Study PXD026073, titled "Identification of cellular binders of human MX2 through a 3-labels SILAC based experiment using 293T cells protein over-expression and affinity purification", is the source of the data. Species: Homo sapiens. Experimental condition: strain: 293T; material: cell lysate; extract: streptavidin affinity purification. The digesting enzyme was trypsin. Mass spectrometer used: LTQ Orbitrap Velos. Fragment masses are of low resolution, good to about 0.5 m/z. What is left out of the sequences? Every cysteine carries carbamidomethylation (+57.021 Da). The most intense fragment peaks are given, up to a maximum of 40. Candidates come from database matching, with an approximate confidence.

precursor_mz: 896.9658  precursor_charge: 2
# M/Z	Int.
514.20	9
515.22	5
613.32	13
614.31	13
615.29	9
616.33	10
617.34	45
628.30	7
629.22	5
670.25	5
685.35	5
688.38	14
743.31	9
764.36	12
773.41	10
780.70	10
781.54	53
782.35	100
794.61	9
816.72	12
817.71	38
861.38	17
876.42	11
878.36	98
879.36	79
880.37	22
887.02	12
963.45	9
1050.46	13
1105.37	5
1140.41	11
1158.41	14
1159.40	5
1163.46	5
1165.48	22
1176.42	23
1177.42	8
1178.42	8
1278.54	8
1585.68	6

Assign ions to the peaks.
y6 = 617.34, y7 = 688.38, y9 = 876.42, y10 = 963.45, y11 = 1050.46, y12 = 1165.48, y13 = 1278.54, y16^2 = 782.35, y17^2 = 817.71, b7 = 628.30, b8 = 743.31, b12 = 1105.37, b13 = 1176.42, b17 = 1585.68, y7-18 = 670.25, y16-18^2 = 773.41, b13-18 = 1158.41, b13-18+i = 1159.40, b13+i = 1177.42

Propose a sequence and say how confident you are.
SAAPSTLDSSSTAPAQLGK(+4) [high, 99%]

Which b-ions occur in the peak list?
b7, b8, b12, b13 and b17.

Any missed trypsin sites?
None.

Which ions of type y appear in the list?
y6, y7, y9, y10, y11, y12, y13, y16 and y17.

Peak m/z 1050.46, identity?
You are looking at y11 at m/z 1050.46, which corresponds to the last 11 residues (SSSTAPAQLGK), charge 1+.